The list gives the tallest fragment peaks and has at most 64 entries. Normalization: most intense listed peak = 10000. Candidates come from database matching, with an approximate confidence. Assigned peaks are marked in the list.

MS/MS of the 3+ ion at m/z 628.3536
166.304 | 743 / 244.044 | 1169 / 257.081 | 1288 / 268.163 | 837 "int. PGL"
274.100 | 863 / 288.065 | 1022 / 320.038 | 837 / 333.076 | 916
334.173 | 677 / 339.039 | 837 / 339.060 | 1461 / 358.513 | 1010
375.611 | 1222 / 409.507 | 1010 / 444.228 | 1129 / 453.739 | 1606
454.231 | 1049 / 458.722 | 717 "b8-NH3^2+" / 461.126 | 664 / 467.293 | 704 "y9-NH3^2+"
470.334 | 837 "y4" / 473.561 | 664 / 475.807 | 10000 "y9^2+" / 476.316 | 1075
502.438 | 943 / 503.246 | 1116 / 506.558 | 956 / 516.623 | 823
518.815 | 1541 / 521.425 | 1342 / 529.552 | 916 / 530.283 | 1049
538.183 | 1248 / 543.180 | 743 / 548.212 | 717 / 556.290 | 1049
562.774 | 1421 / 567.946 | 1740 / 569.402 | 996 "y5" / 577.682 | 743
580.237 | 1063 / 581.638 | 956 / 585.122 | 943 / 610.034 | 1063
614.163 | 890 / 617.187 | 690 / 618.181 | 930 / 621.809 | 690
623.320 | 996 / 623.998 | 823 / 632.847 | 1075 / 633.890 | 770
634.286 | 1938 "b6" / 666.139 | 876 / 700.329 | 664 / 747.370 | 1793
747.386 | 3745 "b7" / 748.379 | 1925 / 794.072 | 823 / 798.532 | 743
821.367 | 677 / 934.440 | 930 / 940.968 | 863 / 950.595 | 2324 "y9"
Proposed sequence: EGRSGFLWPGLNVPLIK [strong, 90%]
Modified residues: none
Formula: C89H139N23O22
Error: -4.0 ppm
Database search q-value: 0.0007
Taxon: Mus musculus
Measured neutral mass: 1882.039 Da
Order not shown by the fragments: E1-F6, P9-N12, P14-K17

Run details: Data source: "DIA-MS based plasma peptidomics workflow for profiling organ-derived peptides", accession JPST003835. Sampled organism(s): Mus musculus. Conditions of this sample: material: kidney; extract: endogenous peptide extract. No protease step here; the peptides were measured undigested. For these measurements the instrument was timsTOF HT.